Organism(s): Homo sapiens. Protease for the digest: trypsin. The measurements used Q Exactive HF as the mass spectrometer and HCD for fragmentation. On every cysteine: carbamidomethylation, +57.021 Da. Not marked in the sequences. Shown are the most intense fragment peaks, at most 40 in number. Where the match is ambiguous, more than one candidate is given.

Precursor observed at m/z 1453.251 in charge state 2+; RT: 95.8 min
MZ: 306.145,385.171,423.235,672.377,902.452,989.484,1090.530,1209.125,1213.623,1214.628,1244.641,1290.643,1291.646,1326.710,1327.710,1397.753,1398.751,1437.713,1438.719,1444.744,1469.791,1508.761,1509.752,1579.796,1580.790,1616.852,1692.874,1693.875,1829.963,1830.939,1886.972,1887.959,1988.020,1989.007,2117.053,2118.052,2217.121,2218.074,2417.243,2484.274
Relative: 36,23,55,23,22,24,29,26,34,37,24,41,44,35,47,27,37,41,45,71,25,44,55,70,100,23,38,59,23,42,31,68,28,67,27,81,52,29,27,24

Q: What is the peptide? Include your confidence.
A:
#1 SFAIASLVETGHLAAFSLTSHLNDTFR: 0.99

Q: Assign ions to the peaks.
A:
| m/z | ion |
|---|---|
| 423.235 | y3 +TFR |
| 902.452 | y7 |
| 989.484 | y8 +S |
| 1090.530 | y9 +T |
| 1290.643 | y11 +SL |
| 1437.713 | y12 +F |
| 1508.761 | y13 +A |
| 1579.796 | y14 +A |
| 1692.874 | y15 +L |
| 1829.963 | y16 +H |
| 1886.972 | y17 +G |
| 1988.020 | y18 +T |
| 2117.053 | y19 +E |
| 306.145 | b3 +SFA |
| 1213.623 | b12 |
| 1326.710 | b13 +L |
| 1397.753 | b14 +A |
| 672.377 | b7-18 |
| 1444.744 | precursor-17^2 |
| 1214.628 | b12 13C |
| 1291.646 | y11 13C |
| 1327.710 | b13 13C |
| 1398.751 | b14 13C |
| 1438.719 | y12 13C |
| 1509.752 | y13 13C |
| 1580.790 | y14 13C |
| 1693.875 | y15 13C |
| 1887.959 | y17 13C |
| 1989.007 | y18 13C |

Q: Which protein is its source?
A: Protein RRP5 homolog (PDCD11, Q14690), residues 938 to 964.

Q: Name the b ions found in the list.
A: b3, b12, b13 and b14.